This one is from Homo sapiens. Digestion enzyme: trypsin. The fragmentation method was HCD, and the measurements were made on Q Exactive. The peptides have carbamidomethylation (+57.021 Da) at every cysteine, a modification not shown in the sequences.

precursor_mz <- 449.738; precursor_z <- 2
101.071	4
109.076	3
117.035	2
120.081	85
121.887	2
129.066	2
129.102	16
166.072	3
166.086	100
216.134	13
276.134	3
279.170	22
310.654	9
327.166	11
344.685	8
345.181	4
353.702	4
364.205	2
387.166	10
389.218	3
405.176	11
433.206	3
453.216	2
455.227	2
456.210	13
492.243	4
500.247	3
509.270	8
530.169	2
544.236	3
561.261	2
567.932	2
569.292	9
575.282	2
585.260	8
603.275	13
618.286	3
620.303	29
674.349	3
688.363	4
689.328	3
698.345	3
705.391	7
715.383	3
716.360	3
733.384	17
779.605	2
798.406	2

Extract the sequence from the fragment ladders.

Precursor m/z 449.738, charge 2+, neutral mass 897.461 Da.

Series: b; read from: N-terminus; start: a proton (1.007):
b2 216.134: +215.127 = tentatively K + S, order unknown
b3 345.181: +129.047 = E
b4 492.243: +147.062 = F
b5 620.303: +128.060 = Q
b6 733.384: +113.081 = L/I
Between the last b ion and the whole peptide (MH+ - H2O): 147.07 = F

From these steps alone: {215.127}EFQLF. L is written for L/I.

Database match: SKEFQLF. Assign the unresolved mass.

SK accounts for the 215.127 gap (calc. 215.127).
Total: 897.460 Da calculated, 897.461 Da from the precursor.

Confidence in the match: high
Matched peaks: {"imm Q": 101.071, "imm F": 120.081, "y1": 166.086, "b2": 216.134, "FQ internal": 276.134, "y2": 279.170, "b5++": 310.654, "b3-H2O": 327.166, "b3": 345.181, "EFQ-H2O internal": 387.166, "y3-H2O": 389.218, "EFQ internal": 405.176, "b4": 492.243, "b5-NH3": 603.275, "b5": 620.303, "a6": 705.391, "b6-H2O": 715.383, "b6-NH3": 716.360, "b6": 733.384}